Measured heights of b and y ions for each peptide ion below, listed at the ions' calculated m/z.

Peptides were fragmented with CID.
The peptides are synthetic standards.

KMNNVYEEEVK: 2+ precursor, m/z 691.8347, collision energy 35
246.181/25 (y2),
260.143/5 (b2),
374.186/4 (b3),
375.224/6 (y3),
375.684/2 (b6(2+)),
488.229/4 (b4),
504.266/32 (y4),
505.245/10 (y8(2+)),
569.248/6 (b9(2+)),
587.297/22 (b5),
618.782/2 (b10(2+)),
627.787/6 (y10(2+)),
633.309/20 (y5),
750.360/12 (b6),
796.372/90 (y6),
879.403/35 (b7),
895.441/24 (y7),
1008.445/24 (b8),
1009.484/29 (y8),
1123.527/69 (y9),
1137.488/100 (b9),
1236.557/55 (b10),
1254.567/85 (y10)

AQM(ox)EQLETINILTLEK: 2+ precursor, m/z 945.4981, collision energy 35
276.155/2 (y2),
347.138/3 (b3),
389.239/9 (y3),
476.181/6 (b4),
490.287/36 (y4),
587.340/4 (y10(2+)),
603.371/33 (y5),
604.240/22 (b5),
716.455/12 (y6),
717.324/31 (b6),
830.498/100 (y7),
846.366/52 (b7),
909.979/5 (y15(2+)),
1044.630/71 (y9),
1060.498/23 (b9),
1173.672/78 (y10),
1174.541/52 (b10),
1286.757/41 (y11),
1287.625/45 (b11),
1400.709/14 (b12),
1414.815/14 (y12),
1501.757/4 (b13),
1543.858/13 (y13),
1614.841/3 (b14),
1690.893/3 (y14),
1743.883/3 (b15)

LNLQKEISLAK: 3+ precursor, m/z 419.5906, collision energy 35
147.113/5 (y1),
209.637/3 (y4(2+)),
218.150/15 (y2),
228.134/24 (b2),
266.179/3 (y5(2+)),
299.190/1 (b5(2+)),
331.234/10 (y3),
341.218/11 (b3),
363.711/9 (b6(2+)),
394.747/13 (y7(2+)),
458.777/17 (y8(2+)),
463.769/4 (b8(2+)),
469.277/5 (b4),
515.319/100 (y9(2+)),
520.311/3 (b9(2+)),
531.350/16 (y5),
555.830/5 (b10(2+)),
572.340/58 (y10(2+)),
597.372/2 (b5),
660.393/5 (y6),
726.414/8 (b6),
788.488/3 (y7)